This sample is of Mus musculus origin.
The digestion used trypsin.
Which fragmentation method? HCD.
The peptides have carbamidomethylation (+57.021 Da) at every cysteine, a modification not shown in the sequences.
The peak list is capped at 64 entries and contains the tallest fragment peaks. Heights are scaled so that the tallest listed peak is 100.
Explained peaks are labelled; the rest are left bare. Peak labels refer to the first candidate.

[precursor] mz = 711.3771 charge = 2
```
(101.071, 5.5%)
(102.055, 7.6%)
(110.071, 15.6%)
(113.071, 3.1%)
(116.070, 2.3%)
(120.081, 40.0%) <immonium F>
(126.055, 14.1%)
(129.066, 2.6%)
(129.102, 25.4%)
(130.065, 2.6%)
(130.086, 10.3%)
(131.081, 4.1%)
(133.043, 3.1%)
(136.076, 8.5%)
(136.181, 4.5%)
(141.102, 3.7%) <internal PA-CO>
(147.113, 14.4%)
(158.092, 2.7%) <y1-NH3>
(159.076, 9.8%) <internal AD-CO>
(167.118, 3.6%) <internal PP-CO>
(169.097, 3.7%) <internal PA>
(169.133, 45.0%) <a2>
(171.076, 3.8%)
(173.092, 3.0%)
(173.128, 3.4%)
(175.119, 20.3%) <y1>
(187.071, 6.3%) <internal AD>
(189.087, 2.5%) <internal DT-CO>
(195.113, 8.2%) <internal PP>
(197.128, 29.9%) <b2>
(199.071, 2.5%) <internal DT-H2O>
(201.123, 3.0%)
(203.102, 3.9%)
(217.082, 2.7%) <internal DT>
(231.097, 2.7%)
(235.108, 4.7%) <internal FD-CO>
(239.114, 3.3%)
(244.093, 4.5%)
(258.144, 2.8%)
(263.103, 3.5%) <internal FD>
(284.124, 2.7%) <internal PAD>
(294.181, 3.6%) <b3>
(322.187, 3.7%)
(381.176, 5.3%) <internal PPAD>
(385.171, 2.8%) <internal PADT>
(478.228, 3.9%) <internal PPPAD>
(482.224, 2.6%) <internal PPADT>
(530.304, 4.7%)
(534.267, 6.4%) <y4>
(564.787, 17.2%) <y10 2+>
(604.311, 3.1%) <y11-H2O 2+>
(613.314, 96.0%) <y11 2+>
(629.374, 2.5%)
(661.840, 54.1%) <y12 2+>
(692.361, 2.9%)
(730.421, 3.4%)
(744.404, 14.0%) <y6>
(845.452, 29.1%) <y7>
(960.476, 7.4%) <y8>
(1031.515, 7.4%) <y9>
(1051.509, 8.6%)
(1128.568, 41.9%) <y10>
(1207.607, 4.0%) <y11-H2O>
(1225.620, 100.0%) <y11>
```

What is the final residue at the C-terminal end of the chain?
Arginine (R)

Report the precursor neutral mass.
It comes to 1420.740 Da, via (m/z − 1.00728) × 2.

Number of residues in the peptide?
The peptide is 13 residues long.

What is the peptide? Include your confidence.
VPPPADTPLPFDR (confidence 99%)

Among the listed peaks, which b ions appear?
b2 and b3.

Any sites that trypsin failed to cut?
None were missed.

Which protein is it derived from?
Complement C1q tumor necrosis factor-related protein 5 (C1qtnf5, Q8K479), residues 115 to 127.

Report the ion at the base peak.
The ion at m/z 1225.620 is y11, corresponding to the last 11 residues (PPADTPLPFDR), charge 1+.